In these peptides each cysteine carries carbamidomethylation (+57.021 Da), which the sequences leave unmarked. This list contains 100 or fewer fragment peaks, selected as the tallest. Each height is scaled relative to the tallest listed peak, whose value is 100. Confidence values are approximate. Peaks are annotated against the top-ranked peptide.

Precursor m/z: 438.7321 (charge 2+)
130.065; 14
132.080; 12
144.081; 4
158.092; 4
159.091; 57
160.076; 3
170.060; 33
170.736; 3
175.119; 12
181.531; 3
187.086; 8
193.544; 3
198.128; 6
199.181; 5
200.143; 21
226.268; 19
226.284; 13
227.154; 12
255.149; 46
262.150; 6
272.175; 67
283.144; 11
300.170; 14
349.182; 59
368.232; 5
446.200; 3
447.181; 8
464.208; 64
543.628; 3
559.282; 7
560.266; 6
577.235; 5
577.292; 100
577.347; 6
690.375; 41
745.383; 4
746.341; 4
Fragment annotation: 175.119 y1 | 262.150 y2 | 349.182 y3 | 464.208 y4 | 577.292 y5 | 690.375 y6 | 300.170 b2 | 158.092 y1-NH3 | 446.200 y4-H2O | 447.181 y4-NH3 | 559.282 y5-H2O | 560.266 y5-NH3 | 272.175 a2 | 159.091 imm. W
Best hit: WLIN[+0.9840]SSR (near certain, 99%)
Chemical formula: C39H61N11O12; Bond coverage: 6 of 6; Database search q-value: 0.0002; From protein: Iron-sulfur cluster biosynthesis family (CHLRE_07g338350v5, A0A2K3DKE5); Location: 494-500; Precursor neutral mass: 875.450 Da; Stretches of unproven order: none

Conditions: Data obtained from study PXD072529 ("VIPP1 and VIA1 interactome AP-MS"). Species listed for the study: Synechocystis sp. PCC 6803 and Chlamydomonas reinhardtii. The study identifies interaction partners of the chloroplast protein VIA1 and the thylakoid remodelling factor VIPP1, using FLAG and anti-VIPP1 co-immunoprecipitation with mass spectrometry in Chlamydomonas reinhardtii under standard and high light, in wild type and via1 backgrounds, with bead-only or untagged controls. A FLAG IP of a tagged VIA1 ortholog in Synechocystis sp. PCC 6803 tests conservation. Recorded for this sample: extract: co-immunoprecipitation eluate, in-gel trypsin digest. The digesting enzyme was trypsin. Fragmentation technique: HCD.